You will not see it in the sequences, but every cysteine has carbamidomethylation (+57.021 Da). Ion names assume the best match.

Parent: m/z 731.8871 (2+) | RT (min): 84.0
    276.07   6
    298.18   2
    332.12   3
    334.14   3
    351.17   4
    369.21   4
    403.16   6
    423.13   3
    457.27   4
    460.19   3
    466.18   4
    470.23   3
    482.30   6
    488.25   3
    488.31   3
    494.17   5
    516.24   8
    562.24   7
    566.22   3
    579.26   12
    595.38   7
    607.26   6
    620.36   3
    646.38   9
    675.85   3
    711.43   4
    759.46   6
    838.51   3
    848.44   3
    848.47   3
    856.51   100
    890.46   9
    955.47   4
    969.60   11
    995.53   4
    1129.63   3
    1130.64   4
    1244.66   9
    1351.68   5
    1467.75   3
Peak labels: {"488.31": "y4", "646.38": "y6", "759.46": "y7", "856.51": "y8", "969.60": "y9", "1129.63": "y10", "1244.66": "y11", "334.14": "b3", "494.17": "b4", "607.26": "b5", "838.51": "y8-H2O", "466.18": "a4", "579.26": "a5", "369.21": "internal PLSA", "423.13": "internal FDC", "482.30": "internal PLSAL", "595.38": "internal PLSALI", "1130.64": "y10 M+1"}
First choice: AFDCLPLSALIDK
Assignment confidence: firm
Modified residues: only the fixed ones
Molecular formula: C66H107N15O20S
Matched intensity: 68%
Cleavages seen: 7 of 12
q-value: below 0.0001
Measured neutral mass: 1461.760 Da
Order not fixed by the main ion series: A1-F2, S8-A9, L10-K13

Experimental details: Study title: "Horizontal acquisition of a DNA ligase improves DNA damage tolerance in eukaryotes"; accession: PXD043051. Organism: Adineta vaga. The sample: material: whole animal soluble protein extract. The digesting enzyme was trypsin. Analysis was carried out on timsTOF Pro.